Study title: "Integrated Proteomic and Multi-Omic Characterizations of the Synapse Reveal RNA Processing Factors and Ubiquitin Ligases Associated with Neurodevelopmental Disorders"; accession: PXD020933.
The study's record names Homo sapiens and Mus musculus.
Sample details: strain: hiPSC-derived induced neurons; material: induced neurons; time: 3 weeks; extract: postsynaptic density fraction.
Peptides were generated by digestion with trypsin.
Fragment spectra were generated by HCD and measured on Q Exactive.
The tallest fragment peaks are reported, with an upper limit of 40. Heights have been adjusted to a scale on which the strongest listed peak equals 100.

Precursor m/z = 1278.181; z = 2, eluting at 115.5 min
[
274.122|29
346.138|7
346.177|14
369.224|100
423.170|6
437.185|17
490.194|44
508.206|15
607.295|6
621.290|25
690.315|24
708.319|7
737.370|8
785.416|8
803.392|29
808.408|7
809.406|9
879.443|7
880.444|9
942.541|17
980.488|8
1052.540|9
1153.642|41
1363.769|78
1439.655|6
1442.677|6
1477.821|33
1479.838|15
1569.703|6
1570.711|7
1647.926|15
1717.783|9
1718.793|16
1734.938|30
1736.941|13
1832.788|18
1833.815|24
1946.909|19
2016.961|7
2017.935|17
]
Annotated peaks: 369.224 [y3], 942.541 [y8], 1153.642 [y10], 1363.769 [y12], 1477.821 [y13], 1647.926 [y15], 1734.938 [y16], 508.206 [b5], 621.290 [b6], 708.319 [b7], 346.138 [b3-H2O], 490.194 [b5-H2O], 690.315 [b7-H2O], 803.392 [b8-H2O]
Top hit: [+27.9949]-FSTSGLSISGLNPLPNPSYLLPPR - 35%
Neutral mass: 2554.347 Da